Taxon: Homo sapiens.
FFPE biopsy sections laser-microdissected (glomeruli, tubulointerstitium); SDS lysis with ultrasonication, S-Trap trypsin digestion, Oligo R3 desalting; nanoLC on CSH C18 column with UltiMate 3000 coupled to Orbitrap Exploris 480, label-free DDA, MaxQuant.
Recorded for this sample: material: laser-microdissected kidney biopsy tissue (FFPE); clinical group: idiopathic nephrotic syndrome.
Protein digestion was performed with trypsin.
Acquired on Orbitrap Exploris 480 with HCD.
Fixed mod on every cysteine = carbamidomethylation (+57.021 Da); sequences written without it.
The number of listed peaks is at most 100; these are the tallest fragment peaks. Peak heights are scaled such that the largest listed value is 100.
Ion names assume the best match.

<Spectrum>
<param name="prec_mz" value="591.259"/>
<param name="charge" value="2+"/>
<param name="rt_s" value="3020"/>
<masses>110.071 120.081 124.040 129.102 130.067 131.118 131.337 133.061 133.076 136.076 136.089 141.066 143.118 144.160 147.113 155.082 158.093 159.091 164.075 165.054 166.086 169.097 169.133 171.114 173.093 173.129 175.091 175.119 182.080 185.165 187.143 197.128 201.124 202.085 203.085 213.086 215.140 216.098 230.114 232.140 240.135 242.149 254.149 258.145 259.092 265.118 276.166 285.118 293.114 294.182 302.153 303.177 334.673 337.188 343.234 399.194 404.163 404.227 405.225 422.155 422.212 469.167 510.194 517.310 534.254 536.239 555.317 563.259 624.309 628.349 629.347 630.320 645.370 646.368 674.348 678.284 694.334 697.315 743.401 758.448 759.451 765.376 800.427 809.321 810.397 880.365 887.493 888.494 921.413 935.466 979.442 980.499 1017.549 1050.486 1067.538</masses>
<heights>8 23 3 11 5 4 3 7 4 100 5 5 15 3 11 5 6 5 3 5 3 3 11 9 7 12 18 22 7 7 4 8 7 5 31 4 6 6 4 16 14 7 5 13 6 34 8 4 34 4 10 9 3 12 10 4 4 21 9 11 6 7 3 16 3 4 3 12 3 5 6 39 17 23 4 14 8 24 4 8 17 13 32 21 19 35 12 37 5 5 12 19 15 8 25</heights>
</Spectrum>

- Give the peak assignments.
  880.37 y7; 203.09 b2; 175.12 y1; 809.32 y6; 175.09 a2; 678.28 y5; 979.44 y8; 563.26 y4; 302.15 b3; 158.09 y1-NH3

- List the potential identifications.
  MAVAMDLCDR 99%